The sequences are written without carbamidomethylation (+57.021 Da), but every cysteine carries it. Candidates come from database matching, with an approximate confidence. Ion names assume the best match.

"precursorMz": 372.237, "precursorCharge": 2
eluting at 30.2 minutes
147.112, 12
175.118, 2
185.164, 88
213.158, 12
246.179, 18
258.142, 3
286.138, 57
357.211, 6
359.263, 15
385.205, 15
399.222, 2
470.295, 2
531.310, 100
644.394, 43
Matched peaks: 147.112 = y1, 246.179 = y2, 359.263 = y3, 531.310 = y5, 644.394 = y6, 213.158 = b2, 385.205 = b4, 185.164 = a2, 357.211 = a4, 286.138 = int. IGD, 399.222 = int. IGDL
Suggested sequence: VIGDLVK
How sure: favoured, 75%
Neutral mass: 742.459 Da

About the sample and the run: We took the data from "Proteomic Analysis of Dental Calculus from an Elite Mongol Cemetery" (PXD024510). Sample conditions: organism: Homo sapiens; material: dental calculus (archaeological); extract: SP3 protein extraction, trypsin digest. The digestion used trypsin. The spectra were recorded on Q Exactive.